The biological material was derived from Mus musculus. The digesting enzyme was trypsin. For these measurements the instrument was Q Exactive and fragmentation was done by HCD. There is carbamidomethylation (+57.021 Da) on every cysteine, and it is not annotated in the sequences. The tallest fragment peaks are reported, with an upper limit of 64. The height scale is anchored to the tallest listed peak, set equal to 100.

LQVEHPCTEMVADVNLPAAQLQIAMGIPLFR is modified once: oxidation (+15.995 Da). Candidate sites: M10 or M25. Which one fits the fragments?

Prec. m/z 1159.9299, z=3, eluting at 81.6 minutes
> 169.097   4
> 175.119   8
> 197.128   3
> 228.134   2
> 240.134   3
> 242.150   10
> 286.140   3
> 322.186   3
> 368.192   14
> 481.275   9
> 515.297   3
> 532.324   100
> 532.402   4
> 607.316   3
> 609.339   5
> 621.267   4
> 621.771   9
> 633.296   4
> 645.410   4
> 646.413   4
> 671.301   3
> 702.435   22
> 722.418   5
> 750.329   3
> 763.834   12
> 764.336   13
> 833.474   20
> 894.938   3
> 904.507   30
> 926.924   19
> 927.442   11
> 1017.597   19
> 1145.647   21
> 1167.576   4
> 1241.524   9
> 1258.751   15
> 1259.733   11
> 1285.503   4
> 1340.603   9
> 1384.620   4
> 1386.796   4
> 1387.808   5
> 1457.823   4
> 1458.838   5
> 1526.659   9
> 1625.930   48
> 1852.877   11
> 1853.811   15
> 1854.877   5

y8 at 904.507, y10 at 1145.647 and y15 at 1625.930 can be matched with the modification on M10, but not with it on M25. M10 is the modified position, so the peptide reads LQVEHPCTEM[+15.9949]VADVNLPAAQLQIAMGIPLFR.

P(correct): 0.99
Assignments:
169.097: int PA
175.119: y1
228.134: int QV
240.134: int PAA
242.150: b2
286.140: int VAD
322.186: y2
368.192: int PAAQ
481.275: int PAAQL
515.297: y4-NH3
532.324: y4
607.316: b5
609.339: int PAAQLQ
621.267: b10++
645.410: y5
702.435: y6
763.834: b13++
764.336: b13++ isotope
833.474: y7
904.507: y8
926.924: b16++
1017.597: y9
1145.647: y10
1241.524: b10
1258.751: y11
1340.603: b11
1386.796: y12
1387.808: y12 isotope
1457.823: y13
1458.838: y13 isotope
1526.659: b13
1625.930: y15
1852.877: b16